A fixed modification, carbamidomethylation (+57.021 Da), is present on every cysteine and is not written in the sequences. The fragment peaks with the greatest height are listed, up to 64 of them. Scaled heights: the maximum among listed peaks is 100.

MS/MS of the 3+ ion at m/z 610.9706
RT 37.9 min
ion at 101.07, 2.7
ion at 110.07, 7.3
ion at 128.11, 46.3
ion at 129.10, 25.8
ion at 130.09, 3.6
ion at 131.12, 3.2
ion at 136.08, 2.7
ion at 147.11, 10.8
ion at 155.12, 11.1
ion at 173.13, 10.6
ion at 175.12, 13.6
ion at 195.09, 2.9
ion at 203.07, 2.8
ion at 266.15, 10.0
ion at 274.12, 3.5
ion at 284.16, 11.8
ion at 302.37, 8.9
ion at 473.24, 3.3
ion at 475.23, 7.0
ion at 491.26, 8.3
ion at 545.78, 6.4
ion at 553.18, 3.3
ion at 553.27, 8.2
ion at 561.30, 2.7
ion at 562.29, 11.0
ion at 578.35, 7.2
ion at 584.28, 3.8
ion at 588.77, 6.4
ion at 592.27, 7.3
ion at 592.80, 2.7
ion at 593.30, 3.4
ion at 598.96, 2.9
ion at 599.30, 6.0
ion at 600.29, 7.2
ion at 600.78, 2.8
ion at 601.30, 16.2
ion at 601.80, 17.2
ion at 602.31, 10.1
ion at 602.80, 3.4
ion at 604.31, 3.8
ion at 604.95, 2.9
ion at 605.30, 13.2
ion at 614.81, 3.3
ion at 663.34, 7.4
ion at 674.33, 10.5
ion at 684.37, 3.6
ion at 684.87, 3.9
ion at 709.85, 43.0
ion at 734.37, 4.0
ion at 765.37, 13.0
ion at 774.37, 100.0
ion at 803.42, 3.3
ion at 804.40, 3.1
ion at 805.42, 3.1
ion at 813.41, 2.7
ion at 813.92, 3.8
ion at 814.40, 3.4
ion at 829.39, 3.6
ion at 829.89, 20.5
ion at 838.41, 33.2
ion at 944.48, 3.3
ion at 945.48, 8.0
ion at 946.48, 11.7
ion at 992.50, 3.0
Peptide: [Acetyl]-LQEAQEREAATASQTR [very high, 99%]
PTMs: acetylation on the N-terminus | Formula: C73H123N25O30 | Calculated monoisotopic mass: 1829.8868 Da | Intensity explained: 63% | Bonds covered: 11 of 15 | Protein: Serine/threonine-protein kinase MRCK gamma (CDC42BPG, Q6DT37) | Species: Homo sapiens | Measured neutral mass: 1829.890 Da
Ions assigned:
101.07,Q immonium
128.11,a1
175.12,y1
266.15,b2-H2O
284.16,b2
473.24,y4-H2O
491.26,y4
545.78,y10++
562.29,y5
601.30,y11-H2O++
601.80,y11-H2O++ M+1
605.30,precursor-NH3+++
663.34,y6
674.33,y12++
709.85,y13++
734.37,y7
765.37,y14-H2O++
774.37,y14++
805.42,y8
829.39,y15-H2O++
829.89,y15-NH3++
838.41,y15++

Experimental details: Sample: Homo sapiens. Protein digestion was performed with trypsin. Note that fragmentation was by HCD.